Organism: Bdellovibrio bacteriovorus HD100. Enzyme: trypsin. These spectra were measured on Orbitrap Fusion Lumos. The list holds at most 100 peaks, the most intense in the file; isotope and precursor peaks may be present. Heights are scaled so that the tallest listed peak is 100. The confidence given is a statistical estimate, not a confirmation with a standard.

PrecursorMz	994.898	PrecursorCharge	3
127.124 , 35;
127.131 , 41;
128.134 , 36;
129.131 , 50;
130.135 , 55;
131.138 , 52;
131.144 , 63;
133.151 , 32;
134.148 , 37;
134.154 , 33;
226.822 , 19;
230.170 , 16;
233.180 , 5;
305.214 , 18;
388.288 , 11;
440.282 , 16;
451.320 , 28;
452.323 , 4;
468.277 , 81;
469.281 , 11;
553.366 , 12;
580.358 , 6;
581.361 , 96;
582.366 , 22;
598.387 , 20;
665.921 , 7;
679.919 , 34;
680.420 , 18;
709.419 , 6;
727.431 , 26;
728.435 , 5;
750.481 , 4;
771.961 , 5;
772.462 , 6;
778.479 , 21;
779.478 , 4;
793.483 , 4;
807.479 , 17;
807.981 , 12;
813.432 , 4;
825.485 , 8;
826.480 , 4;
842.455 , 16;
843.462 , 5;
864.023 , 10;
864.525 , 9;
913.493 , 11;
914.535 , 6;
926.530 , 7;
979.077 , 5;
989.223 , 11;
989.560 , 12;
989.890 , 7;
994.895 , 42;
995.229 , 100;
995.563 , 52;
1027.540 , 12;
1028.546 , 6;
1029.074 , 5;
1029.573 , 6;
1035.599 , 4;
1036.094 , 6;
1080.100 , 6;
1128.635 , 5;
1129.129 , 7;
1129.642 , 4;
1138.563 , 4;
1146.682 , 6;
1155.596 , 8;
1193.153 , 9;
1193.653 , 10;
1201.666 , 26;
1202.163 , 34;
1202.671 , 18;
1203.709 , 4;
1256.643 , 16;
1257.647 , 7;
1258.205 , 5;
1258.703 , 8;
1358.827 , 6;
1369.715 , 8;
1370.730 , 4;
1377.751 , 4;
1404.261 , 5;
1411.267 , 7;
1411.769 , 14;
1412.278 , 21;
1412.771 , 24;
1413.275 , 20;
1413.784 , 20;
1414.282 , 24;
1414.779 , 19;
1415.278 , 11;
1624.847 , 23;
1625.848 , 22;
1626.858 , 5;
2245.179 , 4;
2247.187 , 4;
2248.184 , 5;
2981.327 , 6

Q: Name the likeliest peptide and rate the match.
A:
1. [TMTpro]-YIPFTK[TMTpro]PSALTQNADEFK[TMTpro] - almost certain, 99%

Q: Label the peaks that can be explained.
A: y1 at 451.320 | y2 at 598.387 | y3 at 727.431 | y4 at 842.455 | y5 at 913.493 | y6 at 1027.540 | y7 at 1155.596 | y8 at 1256.643 | y9 at 1369.715 | y12 at 1624.847 | y13^2 at 1029.074 | y16^2 at 1201.666 | y17^2 at 1258.205 | b1 at 468.277 | b2 at 581.361 | b4 at 825.485 | b5 at 926.530 | b6 at 1358.827 | b6^2 at 679.919 | b8^2 at 771.961 | b9^2 at 807.479 | b10^2 at 864.023 | b13^2 at 1035.599 | b15^2 at 1128.635 | b16^2 at 1193.153 | y3-18 at 709.419 | y7-17 at 1138.563 | a1 at 440.282 | a2 at 553.366 | p-17^3 at 989.223 | p^3 at 994.895 | internal-PFTK[TMTpro] at 778.479 | cleaved tag at 305.214 | reporter at 127.124 | reporter at 127.131 | reporter at 128.134 | reporter at 129.131 | reporter at 130.135 | reporter at 131.138 | reporter at 131.144 | reporter at 133.151 | reporter at 134.148 | reporter at 134.154 | y1 iso1 at 452.323 | b1 iso1 at 469.281 | b2 iso1 at 582.366 | b6^2 iso1 at 680.420 | y3 iso1 at 728.435 | b8^2 iso1 at 772.462 | internal-PFTK[TMTpro] iso1 at 779.478 | b9^2 iso1 at 807.981 | y4 iso1 at 843.462 | b10^2 iso1 at 864.525 | p-17^3 iso1 at 989.560 | p-17^3 iso2 at 989.890 | p^3 iso1 at 995.229 | p^3 iso2 at 995.563 | y6 iso1 at 1028.546 | y13^2 iso1 at 1029.573 | b13^2 iso1 at 1036.094 | b15^2 iso1 at 1129.129 | b16^2 iso1 at 1193.653 | y16^2 iso1 at 1202.163 | y16^2 iso2 at 1202.671 | y8 iso1 at 1257.647 | y17^2 iso1 at 1258.703 | y9 iso1 at 1370.730 | y12 iso1 at 1625.848 | y12 iso2 at 1626.858

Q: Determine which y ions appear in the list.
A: y1, y2, y3, y4, y5, y6, y7, y8, y9, y12, y13, y16 and y17.